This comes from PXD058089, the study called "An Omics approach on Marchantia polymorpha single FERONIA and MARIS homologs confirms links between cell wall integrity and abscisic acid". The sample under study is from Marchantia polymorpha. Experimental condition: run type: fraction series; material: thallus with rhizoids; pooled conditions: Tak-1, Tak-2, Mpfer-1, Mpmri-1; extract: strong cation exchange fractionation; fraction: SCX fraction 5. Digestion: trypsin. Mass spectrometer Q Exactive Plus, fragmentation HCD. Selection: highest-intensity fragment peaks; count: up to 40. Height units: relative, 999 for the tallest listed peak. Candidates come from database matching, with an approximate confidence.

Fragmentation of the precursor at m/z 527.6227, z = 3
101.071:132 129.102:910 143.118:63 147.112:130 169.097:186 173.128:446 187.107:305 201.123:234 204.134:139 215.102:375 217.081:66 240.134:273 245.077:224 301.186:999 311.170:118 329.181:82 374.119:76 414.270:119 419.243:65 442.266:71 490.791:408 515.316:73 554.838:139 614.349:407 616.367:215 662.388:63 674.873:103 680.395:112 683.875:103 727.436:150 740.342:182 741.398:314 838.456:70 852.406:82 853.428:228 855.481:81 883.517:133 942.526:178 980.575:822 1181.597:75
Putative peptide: VDEQ(+0.98)KPPGITTLPGK (prob. 95%)
Molecular formula: C70H117N17O24
Theoretical neutral mass: 1579.8457 Da
Explained intensity: 65%
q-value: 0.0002
Order not fixed by the main ion series: E3-Q4, P7-G8
Assigned peaks: 147.112 is y(1), 204.134 is y(2), 301.186 is y(3), 414.270 is y(4), 515.316 is y(5), 616.367 is y(6), 883.517 is y(9), 442.266 is y(9)^2, 980.575 is y(10), 490.791 is y(10)^2, 554.838 is y(11)^2, 683.875 is y(13)^2, 741.398 is y(14)^2, 215.102 is b(2), 852.406 is b(8), 129.102 is y(1)-18, 674.873 is y(13)-18^2, 187.107 is a(2), 217.081 is int(DE-28), 245.077 is int(DE), 374.119 is int(DEQ(+0.98))